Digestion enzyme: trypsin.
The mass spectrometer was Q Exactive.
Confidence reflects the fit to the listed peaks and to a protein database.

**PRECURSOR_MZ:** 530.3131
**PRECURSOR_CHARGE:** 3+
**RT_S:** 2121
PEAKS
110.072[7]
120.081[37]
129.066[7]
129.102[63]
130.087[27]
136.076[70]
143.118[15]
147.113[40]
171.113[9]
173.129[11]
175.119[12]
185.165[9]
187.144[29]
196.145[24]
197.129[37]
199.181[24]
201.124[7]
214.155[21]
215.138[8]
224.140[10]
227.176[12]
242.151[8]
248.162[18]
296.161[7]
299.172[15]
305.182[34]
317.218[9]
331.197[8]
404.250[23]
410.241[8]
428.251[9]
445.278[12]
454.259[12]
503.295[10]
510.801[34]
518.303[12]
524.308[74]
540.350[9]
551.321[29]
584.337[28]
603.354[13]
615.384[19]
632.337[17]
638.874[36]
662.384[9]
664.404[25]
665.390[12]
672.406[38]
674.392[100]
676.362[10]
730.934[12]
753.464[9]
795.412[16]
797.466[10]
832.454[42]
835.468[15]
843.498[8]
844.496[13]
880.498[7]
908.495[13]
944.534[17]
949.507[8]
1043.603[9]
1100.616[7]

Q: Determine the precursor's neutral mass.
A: A neutral mass of 1587.917 Da follows from (m/z − 1.00728) × 3.

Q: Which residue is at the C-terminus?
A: K, lysine.

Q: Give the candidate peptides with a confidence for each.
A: QLAANRGTILFVGTK
Match confidence: secure, 99%
Other contenders: none

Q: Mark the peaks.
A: 674.392 -> y13++; 524.308 -> precursor-H2O+++; 129.102 -> y1-H2O; 147.113 -> y1; 197.129 -> internal-TI-H2O; 120.081 -> imm. F; 638.874 -> y12++; 305.182 -> y3; 510.801 -> b10-H2O++; 187.144 -> internal-TI-CO; 551.321 -> y5; 584.337 -> b11-H2O++; 130.087 -> y1-NH3; 664.404 -> y6; 199.181 -> internal-IL-CO; 404.250 -> y4; 214.155 -> a2; 248.162 -> y2; 795.412 -> b8-NH3; 603.354 -> y11++; 908.495 -> b9-NH3; 730.934 -> y14++; 665.390 -> y13-H2O++; 454.259 -> b9-H2O++; 227.176 -> internal-IL; 224.140 -> b2-H2O; 662.384 -> b13-H2O++; 215.138 -> internal-TI; 242.151 -> b2; 296.161 -> b3-NH3

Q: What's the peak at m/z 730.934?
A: Peak at m/z 730.934, assigned y14++: the last 14 residues (LAANRGTILFVGTK), charge 2+.

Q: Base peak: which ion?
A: The peak at m/z 674.392 is y13++: the last 13 residues (AANRGTILFVGTK), charge 2+.

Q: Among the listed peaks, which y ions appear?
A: y1, y2, y3, y4, y5, y6, y11, y12, y13 and y14.